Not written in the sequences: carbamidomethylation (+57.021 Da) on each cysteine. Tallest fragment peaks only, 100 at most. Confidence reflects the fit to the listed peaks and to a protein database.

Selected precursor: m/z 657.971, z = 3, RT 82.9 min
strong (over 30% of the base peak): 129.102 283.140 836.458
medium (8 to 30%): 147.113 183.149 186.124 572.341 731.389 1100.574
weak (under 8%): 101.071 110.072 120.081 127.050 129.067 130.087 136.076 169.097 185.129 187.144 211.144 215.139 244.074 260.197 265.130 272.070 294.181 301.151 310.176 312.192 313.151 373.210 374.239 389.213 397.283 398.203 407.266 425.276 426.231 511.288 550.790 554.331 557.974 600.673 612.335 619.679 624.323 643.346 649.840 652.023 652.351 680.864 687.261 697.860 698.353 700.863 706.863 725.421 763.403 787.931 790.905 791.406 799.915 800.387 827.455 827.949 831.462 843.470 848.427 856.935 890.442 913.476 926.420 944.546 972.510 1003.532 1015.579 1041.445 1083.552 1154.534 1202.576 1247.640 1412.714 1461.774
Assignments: 120.081 = immonium F | 272.070 = b2-NH3 | 1041.445 = y8 | 136.076 = immonium Y | 926.420 = y7 | 310.176 = y2 | 110.072 = immonium H | 1154.534 = y9 | 101.071 = a1
Peptide candidates: {"QCLSSELLDACTFHKY": "90%"}
Mods: only the fixed ones; Chemical formula: C85H130N22O28S2; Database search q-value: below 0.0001; Observed mass: 1970.891 Da
Probable second peptide in the scan: TSIAIDTIINQK, charge 2, m/z 658.88; its peaks: 147.113 = y1 | 373.210 = b4 | 389.213 = y3 | 831.462 = y7 | 944.546 = y8 | 1015.579 = y9

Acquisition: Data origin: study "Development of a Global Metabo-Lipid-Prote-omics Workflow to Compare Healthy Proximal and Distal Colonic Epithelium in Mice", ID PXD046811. Source organism: Mus musculus. The sample: genotype: wild type; health: healthy. The sample was digested using trypsin. How were the spectra acquired? On Q Exactive HF-X, using HCD.